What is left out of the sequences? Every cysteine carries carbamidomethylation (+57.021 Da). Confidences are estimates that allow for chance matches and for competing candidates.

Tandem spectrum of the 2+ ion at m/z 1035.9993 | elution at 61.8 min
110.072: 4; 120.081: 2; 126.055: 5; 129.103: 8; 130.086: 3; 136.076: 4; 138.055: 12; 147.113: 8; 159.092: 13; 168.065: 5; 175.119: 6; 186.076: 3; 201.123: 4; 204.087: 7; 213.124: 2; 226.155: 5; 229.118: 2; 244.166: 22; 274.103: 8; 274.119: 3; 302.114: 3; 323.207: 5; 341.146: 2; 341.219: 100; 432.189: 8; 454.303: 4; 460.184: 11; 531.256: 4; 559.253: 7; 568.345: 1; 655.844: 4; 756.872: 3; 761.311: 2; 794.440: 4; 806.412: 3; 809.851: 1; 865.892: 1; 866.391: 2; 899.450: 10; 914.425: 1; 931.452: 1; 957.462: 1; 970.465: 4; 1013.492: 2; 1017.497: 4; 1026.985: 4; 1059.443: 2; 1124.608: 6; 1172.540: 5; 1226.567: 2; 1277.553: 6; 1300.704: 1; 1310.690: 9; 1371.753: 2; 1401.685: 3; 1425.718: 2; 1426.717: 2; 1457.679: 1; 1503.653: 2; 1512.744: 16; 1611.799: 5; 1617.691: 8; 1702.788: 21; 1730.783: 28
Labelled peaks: 129.103: y_1-H2O+; 130.086: y_1-NH3+; 147.113: y_1+; 159.092: imm(W); 226.155: y_2-H2O+; 244.166: y_2+; 274.103: b_3+; 274.119: int. WS; 302.114: int. DW; 323.207: y_3-H2O+; 341.146: int. PEN; 341.219: y_3+; 432.189: a_4+; 454.303: y_4+; 460.184: b_4+; 531.256: a_5+; 559.253: b_5+; 568.345: y_5+; 655.844: y_11++; 756.872: y_13++; 761.311: b_7+; 794.440: y_7+; 806.412: y_14++; 865.892: b_15++; 866.391: b_15++ iso1; 899.450: y_15++; 914.425: b_16++; 1026.985: precursor-H2O++; 1124.608: y_10+; 1277.553: b_11+; 1310.690: y_11+; 1425.718: y_12+; 1426.717: y_12+ iso1; 1503.653: b_13+; 1512.744: y_13+; 1617.691: b_14+; 1702.788: a_15+; 1730.783: b_15+
What it could be:
1) SADWVSDWSSRPENIPPK | 0.99
PTMs: none | Chemical formula: C92H135N25O30 | Monoisotopic mass: 2069.9807 Da | Error: +1.6 ppm | Bonds covered: 12 of 17 | Species: Homo sapiens | Measured neutral mass: 2069.984 Da

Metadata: The sample derives from Homo sapiens. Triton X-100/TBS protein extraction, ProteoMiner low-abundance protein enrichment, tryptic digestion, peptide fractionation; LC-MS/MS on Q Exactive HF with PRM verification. Conditions of this sample: material: bladder tissue; method: LC-MS/MS, Q Exactive HF. The proteins were cleaved with trypsin. The experiment used HCD for fragmentation.